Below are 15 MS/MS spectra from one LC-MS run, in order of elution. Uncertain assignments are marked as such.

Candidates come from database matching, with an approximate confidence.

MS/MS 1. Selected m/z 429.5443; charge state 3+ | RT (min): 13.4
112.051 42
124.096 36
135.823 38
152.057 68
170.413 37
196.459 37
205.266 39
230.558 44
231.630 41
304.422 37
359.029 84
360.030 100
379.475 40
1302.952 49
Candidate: unidentified

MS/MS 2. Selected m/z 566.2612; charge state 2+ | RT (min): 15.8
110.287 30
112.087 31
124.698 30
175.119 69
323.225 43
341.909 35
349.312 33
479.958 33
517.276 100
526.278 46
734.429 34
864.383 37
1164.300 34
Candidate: no confident match

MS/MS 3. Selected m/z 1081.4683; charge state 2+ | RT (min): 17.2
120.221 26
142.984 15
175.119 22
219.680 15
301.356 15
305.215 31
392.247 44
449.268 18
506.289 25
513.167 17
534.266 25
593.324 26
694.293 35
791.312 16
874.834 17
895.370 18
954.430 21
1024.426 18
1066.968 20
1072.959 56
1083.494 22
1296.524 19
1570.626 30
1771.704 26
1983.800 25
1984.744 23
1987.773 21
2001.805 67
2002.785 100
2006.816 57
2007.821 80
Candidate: (+304.21)-SGGSGGC(+57.02)SGAGGASNC(+57.02)GTGSGR, probability 90%
Mods: a TMTpro tag on the N-terminus, carbamidomethylation on C7 and carbamidomethylation on C16 | Protein match: Signal peptidase complex subunit 2 (SPCS2, Q15005)
Peak assignments:
ion	m/z
y1	175.119
tag ion	305.215
b1	392.247
b2	449.268
b3	506.289
y6	534.266
b4	593.324
y7	694.293
y8-NH3	791.312
y9	895.370
b8	954.430
precursor-NH3++	1072.959

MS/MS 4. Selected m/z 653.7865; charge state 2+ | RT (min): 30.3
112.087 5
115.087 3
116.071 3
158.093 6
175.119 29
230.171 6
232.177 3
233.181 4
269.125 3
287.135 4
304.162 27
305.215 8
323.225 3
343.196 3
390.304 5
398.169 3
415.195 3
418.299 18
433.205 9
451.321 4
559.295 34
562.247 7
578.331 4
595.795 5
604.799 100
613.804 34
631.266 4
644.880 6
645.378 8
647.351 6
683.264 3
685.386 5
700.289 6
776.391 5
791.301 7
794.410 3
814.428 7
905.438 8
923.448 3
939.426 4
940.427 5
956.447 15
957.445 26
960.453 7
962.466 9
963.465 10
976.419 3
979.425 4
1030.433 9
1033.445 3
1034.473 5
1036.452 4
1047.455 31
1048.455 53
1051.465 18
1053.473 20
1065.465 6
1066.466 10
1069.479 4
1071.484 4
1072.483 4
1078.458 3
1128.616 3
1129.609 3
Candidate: (+304.21)-IC(+57.02)S(+79.97)EEER, probability 95%
Mods: a TMTpro tag on the N-terminus, carbamidomethylation on C2 and phosphorylation on S3 | Protein match: MICOS complex subunit MIC19 (CHCHD3, Q9NX63)
Peak assignments:
ion	m/z
imm(R-NH3)	112.087
y1-NH3	158.093
y1	175.119
y2-NH3	287.135
y2	304.162
tag ion	305.215
a1	390.304
y3-H2O	415.195
b1	418.299
y3	433.205
y4	562.247
b2	578.331
precursor-H3PO4++	604.799
y5-H3PO4	631.266
b3-H3PO4	647.351
b4-H3PO4	776.391
y6-H3PO4	791.301
b5-H3PO4	905.438
b6-H3PO4	1034.473

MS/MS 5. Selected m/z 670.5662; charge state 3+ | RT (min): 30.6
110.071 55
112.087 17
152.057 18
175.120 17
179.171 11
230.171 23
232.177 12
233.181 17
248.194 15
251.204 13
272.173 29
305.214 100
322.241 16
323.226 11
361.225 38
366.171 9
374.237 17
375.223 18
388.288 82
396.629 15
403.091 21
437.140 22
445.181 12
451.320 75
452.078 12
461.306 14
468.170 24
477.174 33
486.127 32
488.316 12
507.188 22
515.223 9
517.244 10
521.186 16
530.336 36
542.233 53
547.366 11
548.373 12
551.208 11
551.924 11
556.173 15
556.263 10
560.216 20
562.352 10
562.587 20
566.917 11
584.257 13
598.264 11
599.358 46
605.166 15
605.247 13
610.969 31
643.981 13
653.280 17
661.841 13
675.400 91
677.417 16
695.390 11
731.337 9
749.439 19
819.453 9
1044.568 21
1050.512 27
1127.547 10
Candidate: unassigned

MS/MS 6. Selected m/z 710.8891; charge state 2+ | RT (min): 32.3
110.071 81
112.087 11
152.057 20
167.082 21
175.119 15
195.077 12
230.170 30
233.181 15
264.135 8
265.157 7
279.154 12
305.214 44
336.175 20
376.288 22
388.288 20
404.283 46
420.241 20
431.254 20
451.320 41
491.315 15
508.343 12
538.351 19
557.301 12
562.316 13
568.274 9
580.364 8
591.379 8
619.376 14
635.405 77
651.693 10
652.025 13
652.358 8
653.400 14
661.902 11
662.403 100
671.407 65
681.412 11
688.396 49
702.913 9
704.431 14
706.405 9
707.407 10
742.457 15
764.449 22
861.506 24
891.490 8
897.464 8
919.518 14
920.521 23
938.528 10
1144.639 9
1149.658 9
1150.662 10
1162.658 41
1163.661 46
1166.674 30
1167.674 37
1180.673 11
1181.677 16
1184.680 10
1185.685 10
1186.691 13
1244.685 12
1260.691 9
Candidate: (+304.21)-VSQS(+79.97)PSK(+304.21), probability 85%; else something else, probability 15%
Mods: a TMTpro tag on the N-terminus, phosphorylation on S4 and a TMTpro tag on K7 | Protein match: Syntaxin-18 (STX18, Q9P2W9)
Peak assignments:
ion	m/z
tag ion	305.214
a1	376.288
b1	404.283
y1	451.320
b2	491.315
y2	538.351
a3	591.379
b3	619.376
y3	635.405
precursor-H3PO4++	661.902
b4-H3PO4	688.396
y4-H3PO4	704.431
y6-H3PO4	919.518

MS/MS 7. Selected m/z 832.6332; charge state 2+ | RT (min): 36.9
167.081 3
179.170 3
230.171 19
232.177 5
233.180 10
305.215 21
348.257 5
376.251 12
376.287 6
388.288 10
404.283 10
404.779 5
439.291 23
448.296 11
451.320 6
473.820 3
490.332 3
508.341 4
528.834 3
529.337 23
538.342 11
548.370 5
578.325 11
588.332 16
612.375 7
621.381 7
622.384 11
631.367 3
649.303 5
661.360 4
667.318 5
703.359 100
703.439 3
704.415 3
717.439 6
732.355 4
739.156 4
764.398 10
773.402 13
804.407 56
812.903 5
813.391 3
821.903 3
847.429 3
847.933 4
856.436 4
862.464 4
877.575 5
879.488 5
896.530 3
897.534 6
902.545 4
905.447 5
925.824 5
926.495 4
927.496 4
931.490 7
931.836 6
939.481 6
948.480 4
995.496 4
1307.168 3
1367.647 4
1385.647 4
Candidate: no reliable match

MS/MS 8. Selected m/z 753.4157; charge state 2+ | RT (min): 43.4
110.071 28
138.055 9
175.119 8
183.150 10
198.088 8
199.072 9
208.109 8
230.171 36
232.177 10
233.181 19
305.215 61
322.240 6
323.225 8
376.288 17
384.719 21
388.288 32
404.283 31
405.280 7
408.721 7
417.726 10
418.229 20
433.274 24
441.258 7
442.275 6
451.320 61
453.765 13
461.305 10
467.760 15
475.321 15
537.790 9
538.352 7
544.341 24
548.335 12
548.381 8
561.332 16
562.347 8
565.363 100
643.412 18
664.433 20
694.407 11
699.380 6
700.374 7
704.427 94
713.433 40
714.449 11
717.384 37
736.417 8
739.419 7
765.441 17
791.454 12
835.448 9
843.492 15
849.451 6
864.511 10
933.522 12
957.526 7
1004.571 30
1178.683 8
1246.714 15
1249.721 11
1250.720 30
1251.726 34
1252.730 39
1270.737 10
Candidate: (+304.21)-VAS(+79.97)VAENK(+304.21), probability 98%
Mods: a TMTpro tag on the N-terminus, phosphorylation on S3 and a TMTpro tag on K8 | Protein match: Nuclear pore complex protein Nup93 (NUP93, Q8N1F7)
Peak assignments:
ion	m/z
tag ion	305.215
a1	376.288
b1	404.283
y1	451.320
b2	475.321
b3-H3PO4	544.341
y2-NH3	548.335
y2	565.363
b4-H3PO4	643.412
y3	694.407
precursor-H3PO4++	704.427
b5-H3PO4	714.449
y4	765.441
b6-H3PO4	843.492
y5	864.511
b7-H3PO4	957.526
y7-H3PO4	1004.571

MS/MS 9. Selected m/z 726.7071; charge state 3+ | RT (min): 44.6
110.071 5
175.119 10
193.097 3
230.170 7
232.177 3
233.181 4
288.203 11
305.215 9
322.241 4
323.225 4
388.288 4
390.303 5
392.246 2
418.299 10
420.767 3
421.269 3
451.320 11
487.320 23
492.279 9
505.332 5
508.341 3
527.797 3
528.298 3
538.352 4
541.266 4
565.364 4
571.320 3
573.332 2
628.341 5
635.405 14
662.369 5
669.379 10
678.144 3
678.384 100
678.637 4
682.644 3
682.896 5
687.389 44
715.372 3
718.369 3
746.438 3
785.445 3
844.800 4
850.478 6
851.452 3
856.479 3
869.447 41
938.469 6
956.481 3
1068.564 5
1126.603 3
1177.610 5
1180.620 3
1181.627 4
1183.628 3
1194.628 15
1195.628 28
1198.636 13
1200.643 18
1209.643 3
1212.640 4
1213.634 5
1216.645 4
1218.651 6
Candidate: not identified

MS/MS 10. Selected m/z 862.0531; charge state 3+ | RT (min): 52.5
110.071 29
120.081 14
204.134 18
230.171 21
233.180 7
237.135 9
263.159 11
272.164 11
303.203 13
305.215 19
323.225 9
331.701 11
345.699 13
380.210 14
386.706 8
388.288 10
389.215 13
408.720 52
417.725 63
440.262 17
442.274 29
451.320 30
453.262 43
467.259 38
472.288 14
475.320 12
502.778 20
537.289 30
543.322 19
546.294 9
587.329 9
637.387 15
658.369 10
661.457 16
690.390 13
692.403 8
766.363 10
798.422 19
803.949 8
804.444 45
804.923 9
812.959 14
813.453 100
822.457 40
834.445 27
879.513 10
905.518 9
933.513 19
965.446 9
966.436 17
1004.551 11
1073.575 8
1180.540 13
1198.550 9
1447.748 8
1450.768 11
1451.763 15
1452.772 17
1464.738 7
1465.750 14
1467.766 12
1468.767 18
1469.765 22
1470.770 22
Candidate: unassigned

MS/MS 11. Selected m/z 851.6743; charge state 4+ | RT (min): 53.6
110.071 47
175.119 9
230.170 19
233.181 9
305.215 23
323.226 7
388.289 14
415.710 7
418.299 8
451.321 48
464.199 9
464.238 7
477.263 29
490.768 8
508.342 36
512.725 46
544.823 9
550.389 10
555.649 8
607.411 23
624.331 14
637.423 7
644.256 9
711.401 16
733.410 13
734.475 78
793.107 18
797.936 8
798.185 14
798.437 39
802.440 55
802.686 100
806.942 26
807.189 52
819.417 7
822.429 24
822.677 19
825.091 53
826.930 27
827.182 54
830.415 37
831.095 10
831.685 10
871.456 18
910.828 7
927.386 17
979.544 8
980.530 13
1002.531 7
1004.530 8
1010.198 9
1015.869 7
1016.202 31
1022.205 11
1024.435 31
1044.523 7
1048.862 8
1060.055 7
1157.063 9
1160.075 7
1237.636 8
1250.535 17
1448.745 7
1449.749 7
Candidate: no confident match

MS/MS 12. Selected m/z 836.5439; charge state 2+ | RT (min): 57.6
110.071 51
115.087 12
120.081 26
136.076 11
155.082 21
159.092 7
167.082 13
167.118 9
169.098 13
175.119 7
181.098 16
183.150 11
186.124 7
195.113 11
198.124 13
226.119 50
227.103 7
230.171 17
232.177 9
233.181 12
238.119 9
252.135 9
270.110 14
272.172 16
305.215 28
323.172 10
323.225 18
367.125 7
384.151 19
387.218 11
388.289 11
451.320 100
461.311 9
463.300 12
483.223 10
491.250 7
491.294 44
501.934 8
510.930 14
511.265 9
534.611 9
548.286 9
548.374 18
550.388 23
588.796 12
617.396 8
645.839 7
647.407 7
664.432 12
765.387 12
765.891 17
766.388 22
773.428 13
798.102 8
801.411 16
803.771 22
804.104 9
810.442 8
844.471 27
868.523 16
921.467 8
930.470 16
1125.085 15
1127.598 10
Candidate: not identified

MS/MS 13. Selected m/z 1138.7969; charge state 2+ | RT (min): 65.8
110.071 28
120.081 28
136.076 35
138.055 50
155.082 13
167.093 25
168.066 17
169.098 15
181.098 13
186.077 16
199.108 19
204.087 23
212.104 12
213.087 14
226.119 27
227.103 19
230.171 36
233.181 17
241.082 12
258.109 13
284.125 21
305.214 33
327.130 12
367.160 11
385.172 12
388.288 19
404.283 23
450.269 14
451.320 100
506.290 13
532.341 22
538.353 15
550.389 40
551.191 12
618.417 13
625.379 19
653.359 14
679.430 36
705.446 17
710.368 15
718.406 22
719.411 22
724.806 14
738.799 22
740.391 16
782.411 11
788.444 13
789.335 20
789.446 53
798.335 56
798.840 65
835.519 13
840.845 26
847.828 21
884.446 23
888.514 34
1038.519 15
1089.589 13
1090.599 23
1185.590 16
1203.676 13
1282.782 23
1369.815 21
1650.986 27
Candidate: no reliable match

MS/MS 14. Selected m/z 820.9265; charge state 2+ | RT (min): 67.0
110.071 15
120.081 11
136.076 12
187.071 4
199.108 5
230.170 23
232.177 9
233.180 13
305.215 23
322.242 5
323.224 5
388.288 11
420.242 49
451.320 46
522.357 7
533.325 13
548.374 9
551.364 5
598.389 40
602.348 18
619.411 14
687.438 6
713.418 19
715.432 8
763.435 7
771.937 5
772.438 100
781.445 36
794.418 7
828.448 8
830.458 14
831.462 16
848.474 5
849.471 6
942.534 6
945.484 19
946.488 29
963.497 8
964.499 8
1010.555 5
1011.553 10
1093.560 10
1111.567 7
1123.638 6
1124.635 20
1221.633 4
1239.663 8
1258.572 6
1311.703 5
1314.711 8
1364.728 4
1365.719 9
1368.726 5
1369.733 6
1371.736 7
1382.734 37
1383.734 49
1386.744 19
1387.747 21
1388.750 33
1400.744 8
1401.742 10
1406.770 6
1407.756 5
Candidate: (+304.21)-DLS(+79.97)LDDFK(+304.21), probability 99%
Mods: a TMTpro tag on the N-terminus, phosphorylation on S3 and a TMTpro tag on K8 | Protein match: Thioredoxin-dependent peroxide reductase, mitochondrial (PRDX3, P30048)
Peak assignments:
ion	m/z
imm(F)	120.081
tag ion	305.215
b1	420.242
y1	451.320
b2	533.325
y2	598.389
b3-H3PO4	602.348
y3	713.418
b4-H3PO4	715.432
precursor-H3PO4++	771.937
y4	828.448
b5-H3PO4	830.458
b6-H3PO4	945.484
y6-H3PO4	1010.555
y7-H3PO4	1123.638

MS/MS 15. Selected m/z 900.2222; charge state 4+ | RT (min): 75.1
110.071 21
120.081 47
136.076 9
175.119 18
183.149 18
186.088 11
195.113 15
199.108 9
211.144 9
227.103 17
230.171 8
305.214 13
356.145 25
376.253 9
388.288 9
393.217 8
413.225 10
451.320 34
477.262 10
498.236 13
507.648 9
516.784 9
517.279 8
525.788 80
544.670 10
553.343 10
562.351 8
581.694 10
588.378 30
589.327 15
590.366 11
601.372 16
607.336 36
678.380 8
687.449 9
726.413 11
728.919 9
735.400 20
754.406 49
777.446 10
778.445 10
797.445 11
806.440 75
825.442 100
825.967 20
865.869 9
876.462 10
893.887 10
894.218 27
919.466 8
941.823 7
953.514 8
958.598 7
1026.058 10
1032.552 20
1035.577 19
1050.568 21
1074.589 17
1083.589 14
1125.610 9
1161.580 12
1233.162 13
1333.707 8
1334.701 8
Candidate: unassigned

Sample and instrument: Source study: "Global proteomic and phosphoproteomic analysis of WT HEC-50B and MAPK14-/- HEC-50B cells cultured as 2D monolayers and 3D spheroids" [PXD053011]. Source species: Homo sapiens. Conditions of this sample: strain: HEC-50B; material: cells; time: 12 days culture; extract: phosphopeptides (Fe-NTA enrichment); mixed conditions: wild type and MAPK14 knockout, 2D monolayer and 3D spheroid; fraction: 3. Peptides were produced with trypsin as the protease. The instrument was Orbitrap Exploris 480, and the fragmentation method was HCD.